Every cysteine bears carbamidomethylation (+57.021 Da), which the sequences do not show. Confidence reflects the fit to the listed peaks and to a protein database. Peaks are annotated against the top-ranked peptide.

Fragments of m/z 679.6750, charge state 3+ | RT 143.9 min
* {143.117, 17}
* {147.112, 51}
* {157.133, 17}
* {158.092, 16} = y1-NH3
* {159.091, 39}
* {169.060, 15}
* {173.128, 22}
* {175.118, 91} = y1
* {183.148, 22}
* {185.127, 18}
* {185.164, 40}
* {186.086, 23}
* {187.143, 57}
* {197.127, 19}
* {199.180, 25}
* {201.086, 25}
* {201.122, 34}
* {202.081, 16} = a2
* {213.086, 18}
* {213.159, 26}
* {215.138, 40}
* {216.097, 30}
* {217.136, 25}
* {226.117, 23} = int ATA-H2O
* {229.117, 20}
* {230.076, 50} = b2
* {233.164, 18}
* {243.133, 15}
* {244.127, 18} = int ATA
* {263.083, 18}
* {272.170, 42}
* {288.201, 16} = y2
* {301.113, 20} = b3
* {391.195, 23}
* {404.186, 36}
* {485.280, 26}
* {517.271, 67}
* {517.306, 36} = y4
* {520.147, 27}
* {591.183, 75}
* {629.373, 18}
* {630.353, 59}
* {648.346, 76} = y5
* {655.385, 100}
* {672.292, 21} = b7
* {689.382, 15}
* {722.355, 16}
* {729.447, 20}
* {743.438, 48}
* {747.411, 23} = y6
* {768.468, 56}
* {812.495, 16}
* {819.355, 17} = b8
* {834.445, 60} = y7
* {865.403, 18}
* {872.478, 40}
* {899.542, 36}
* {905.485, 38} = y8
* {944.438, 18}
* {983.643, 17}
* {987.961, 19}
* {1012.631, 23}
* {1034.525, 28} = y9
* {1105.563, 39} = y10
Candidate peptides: {"NDATAQAFIAEASVMTQLR": "99%"}
PTMs: none; Calculated monoisotopic mass: 2035.9997 Da; Mass error: +1.7 ppm; Intensity explained: 29%; Protein: Tyrosine-protein kinase (CSK, A0A671WV05); Location: 233-251; Taxon: Sparus aurata; Neutral mass: 2036.003 Da

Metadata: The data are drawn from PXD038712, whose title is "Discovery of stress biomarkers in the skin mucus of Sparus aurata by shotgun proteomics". Biological source: Sparus aurata. Conditions of this sample: material: skin mucus; treatment: hypoxia. The proteins were cleaved with trypsin. Analysis was carried out on Q Exactive.